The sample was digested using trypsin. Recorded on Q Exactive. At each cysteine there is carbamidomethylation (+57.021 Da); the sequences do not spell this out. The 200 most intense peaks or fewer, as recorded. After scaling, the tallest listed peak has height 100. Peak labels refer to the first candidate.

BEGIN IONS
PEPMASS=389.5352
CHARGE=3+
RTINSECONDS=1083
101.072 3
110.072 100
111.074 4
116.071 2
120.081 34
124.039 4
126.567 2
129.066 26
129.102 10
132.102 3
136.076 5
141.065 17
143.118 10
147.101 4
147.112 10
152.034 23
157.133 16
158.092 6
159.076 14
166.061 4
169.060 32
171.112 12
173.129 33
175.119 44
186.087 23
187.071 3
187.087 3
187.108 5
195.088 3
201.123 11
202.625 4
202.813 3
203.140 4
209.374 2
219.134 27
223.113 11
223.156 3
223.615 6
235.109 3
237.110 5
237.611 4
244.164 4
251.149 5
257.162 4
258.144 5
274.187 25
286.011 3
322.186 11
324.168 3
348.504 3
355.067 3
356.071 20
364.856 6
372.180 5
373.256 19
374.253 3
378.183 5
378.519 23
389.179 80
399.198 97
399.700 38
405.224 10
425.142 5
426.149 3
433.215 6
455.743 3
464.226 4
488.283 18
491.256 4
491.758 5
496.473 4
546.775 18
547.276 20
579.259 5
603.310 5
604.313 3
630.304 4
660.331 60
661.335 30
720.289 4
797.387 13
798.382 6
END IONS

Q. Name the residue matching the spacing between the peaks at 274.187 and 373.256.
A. Measured gap 99.069 versus residue mass 99.068: a match to valine (V).

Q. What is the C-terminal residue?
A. Arginine, written R.

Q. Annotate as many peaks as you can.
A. 175.119 [y_1 +R], 274.187 [y_2 +V], 373.256 [y_3 +V], 488.283 [y_4 +D], 603.310 [y_5 +D], 660.331 [y_6 +G], 797.387 [y_7 +H], 399.198 [y_7^2], 455.743 [y_8^2 +L], 491.256 [y_9^2 +A], 186.087 [b_2 +GQ], 257.162 [y_2-17], 546.775 [y_10-17^2], 169.060 [b_2-17], 158.092 [a_2], 195.088 [int(HG)], 223.156 [int(LH-28)], 251.149 [int(LH)], 322.186 [int(ALH)], 425.142 [int(HGDD)], 101.072 [imm. Q], 110.072 [imm. H], 111.074 [imm. H 13C], 399.700 [y_7^2 13C], 426.149 [int(HGDD) 13C], 547.276 [y_10-17^2 13C], 604.313 [y_5 13C], 661.335 [y_6 13C]

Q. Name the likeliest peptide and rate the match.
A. GQALHGDDVVR (very strong, 99%)

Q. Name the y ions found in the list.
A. y1, y2, y3, y4, y5, y6, y7, y8 and y9.

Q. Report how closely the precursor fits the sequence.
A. From the calculated m/z, 389.5353, an error of -0.2 ppm follows.

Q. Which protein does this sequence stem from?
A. Annexin (OsJ_18375, B9FHU8), residues 393 to 403 (other genes whose proteins hold it: 1).

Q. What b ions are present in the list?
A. b2.